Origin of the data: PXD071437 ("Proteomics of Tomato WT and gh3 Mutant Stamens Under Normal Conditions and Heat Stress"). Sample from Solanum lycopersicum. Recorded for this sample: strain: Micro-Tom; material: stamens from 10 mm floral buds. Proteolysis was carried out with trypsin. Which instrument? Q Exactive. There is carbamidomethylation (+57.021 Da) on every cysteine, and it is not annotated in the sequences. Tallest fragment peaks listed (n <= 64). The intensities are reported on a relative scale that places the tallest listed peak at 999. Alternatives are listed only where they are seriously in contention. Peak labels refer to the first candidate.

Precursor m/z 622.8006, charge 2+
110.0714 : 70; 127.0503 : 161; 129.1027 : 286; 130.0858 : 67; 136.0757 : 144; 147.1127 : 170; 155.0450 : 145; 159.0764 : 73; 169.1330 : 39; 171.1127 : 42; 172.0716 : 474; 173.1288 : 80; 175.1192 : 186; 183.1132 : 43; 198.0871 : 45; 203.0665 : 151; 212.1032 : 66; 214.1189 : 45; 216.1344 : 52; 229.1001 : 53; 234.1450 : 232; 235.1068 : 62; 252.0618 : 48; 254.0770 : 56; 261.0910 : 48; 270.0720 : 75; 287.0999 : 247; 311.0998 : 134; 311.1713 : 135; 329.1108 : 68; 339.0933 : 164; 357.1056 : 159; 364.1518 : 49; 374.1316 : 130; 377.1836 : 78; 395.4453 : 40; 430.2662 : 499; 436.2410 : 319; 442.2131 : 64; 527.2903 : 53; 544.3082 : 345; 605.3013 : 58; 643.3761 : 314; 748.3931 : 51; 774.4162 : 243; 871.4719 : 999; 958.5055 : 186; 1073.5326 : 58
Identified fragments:
y1-H2O: 129.1027
y1-NH3: 130.0858
y1: 147.1127
b2-NH3: 155.0450
b2: 172.0716
internal DS: 203.0665
internal NP: 212.1032
internal VN: 214.1189
y2-H2O: 216.1344
internal PM: 229.1001
y2: 234.1450
b3-NH3: 270.0720
b3: 287.0999
internal VNP: 311.1713
b4-NH3: 357.1056
b4: 374.1316
y4: 430.2662
y8²⁺: 436.2410
internal PMVN: 442.2131
y5: 544.3082
y6: 643.3761
y7: 774.4162
y8: 871.4719
y9: 958.5055
y10: 1073.5326
Top hit: GNDSPMVNPVSK, probability 99%
Mods: none | Formula: C51H85N15O19S | Calculated mass: 1243.5867 Da | Precursor error: -0.0 ppm | Matched intensity: 75% | Protein: Acylsugar acylhydrolase 1 (ASH1, K4C1J7) | Species: Solanum lycopersicum | Precursor neutral mass: 1243.587 Da